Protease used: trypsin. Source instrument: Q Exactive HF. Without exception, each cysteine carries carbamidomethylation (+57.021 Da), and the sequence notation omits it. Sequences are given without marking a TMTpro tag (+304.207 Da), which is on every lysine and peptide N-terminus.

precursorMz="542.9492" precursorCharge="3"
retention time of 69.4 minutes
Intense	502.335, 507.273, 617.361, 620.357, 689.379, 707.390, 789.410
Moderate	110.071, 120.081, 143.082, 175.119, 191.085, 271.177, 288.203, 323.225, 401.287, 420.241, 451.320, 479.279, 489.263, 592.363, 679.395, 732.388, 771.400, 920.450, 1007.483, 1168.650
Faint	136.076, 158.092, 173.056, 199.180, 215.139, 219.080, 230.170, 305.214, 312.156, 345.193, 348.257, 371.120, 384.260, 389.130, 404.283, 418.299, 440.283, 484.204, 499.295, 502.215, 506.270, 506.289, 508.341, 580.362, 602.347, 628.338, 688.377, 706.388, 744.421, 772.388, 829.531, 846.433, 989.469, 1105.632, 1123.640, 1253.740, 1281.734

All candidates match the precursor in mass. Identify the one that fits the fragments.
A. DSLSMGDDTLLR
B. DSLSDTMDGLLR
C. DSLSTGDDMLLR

A

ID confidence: very strong
Peak labels:
158.09  y1-NH3
173.06  internal GD
175.12  y1
191.09  internal SM-CO
215.14  internal TL
219.08  internal SM
271.18  y2-NH3
288.20  y2
305.21  whole tag
384.26  y3-NH3
389.13  internal GDDT
401.29  y3
420.24  b1
479.28  a2
489.26  b2-H2O
502.34  y4
507.27  b2
592.36  a3
602.35  b3-H2O
617.36  y5
620.36  b3
679.40  a4
689.38  b4-H2O
707.39  b4
732.39  y6
771.40  y7-H2O
772.39  y7-NH3
789.41  y7
920.45  y8
989.47  y9-H2O
1007.48  y9